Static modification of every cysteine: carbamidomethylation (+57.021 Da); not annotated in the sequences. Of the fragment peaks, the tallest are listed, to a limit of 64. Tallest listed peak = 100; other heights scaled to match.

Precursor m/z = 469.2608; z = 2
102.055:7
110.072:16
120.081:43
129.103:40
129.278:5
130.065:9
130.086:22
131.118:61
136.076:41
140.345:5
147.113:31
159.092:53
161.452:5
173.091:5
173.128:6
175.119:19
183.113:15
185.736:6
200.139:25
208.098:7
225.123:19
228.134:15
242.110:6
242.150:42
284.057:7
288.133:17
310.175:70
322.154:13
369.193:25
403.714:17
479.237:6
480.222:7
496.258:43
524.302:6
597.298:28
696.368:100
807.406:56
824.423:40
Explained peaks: 147.113 [y1 +K], 310.175 [y2 +Y], 496.258 [y3 +W], 597.298 [y4 +T], 696.368 [y5 +V], 824.423 [y6 +Q], 242.150 [b2 +IQ], 129.103 [y1-H2O], 130.086 [y1-NH3], 479.237 [y3-NH3], 807.406 [y6-NH3], 403.714 [y6-H2O++], 225.123 [b2-NH3], 200.139 [int. QV-CO], 228.134 [int. QV], 288.133 [int. TW], 136.076 [immonium Y], 159.092 [immonium W]
Call: IQVTWYK
Certainty: 0.99
Molecular formula: C46H68N10O11; Theoretical neutral mass: 936.5069 Da; Error: +0.2 ppm; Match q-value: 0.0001; Source protein: Titin isoform X1 (ttn.1, A0AC58GHJ4); Taxon: Danio rerio; Observed mass: 936.507 Da

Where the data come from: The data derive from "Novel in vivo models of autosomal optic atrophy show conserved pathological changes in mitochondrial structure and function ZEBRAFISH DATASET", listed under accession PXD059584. Material from Danio rerio was analysed. 25 larval heads lysed in LYSE buffer with beads and sonication; iST kit (PreOmics) digestion; C18 nano-LC (Ultimate 3000 RSLCnano) on Q Exactive, HCD; MaxQuant label-free quantification. Sample conditions: material: larval heads. The digesting enzyme was trypsin. Tandem mass spectra were obtained on Q Exactive. Fragments with a clear isotope pattern were recalculated as singly charged ions.